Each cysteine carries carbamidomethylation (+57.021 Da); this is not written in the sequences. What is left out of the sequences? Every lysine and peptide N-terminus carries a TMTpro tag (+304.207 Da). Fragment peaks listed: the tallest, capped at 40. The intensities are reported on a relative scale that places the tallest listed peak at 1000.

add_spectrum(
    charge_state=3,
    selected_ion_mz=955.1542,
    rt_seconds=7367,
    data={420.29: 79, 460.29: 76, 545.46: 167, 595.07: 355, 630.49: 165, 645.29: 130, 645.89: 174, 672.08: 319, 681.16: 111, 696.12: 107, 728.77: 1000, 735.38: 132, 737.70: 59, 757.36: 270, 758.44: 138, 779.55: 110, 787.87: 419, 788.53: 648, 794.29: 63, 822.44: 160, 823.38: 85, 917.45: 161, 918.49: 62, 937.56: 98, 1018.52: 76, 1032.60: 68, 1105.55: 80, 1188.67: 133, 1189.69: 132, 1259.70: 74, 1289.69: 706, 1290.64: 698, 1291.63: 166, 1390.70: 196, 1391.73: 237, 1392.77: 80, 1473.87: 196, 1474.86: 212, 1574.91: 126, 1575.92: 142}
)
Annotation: 420.29 (b1), 460.29 (y4), 545.46 (b8^2), 595.07 (b9^2), 630.49 (b10^2), 645.29 (y12^2), 681.16 (b11^2), 696.12 (y13^2), 728.77 (b12-18^2), 735.38 (b4), 737.70 (b12^2), 757.36 (y7), 758.44 (y7 13C), 787.87 (b13^2), 822.44 (b5), 823.38 (b5 13C), 917.45 (y8), 918.49 (y8 13C), 1018.52 (y9), 1032.60 (b7), 1105.55 (y10), 1188.67 (b9), 1259.70 (b10), 1289.69 (y12), 1290.64 (y12 13C), 1390.70 (y13), 1473.87 (b12), 1474.86 (b12 13C), 1574.91 (b13), 1575.92 (b13 13C)
Peptide matches: {"DPSMSPLGVATLTPSSTCPSLVEGR": "secure"}
Modifications: only the fixed ones | Formula: C115[13C]7H204N30[15N]2O42S2 | Backbone bonds with an ion: 15 of 24 | From protein: Kinesin-like protein KIF1A (KIF1A, Q12756) | Taxon: Homo sapiens | Residues the ladder does not order: P2-M4, P6-L7, P14-S15, P19-L21, V22-R25

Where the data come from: The sample material stems from Homo sapiens. HEK293T lysate mixed with EGTA, CaCl2, MgCl2 or both, heated 42-62 °C, soluble fraction collected; reduced, alkylated, SP3 cleanup, LysC/trypsin digestion, TMTpro labelling, fractionation; Orbitrap Eclipse LC-MS/MS. Conditions of this sample: strain: HEK293T; material: cell lysate, soluble fraction after heating; treatment: thermal gradient 42-62 °C (PISA); fraction: 3. Proteins were digested with trypsin. The peptide ions were fragmented by CID; the mass spectrometer was Orbitrap Eclipse. Fragments were measured at unit resolution, so match them within 0.5 m/z.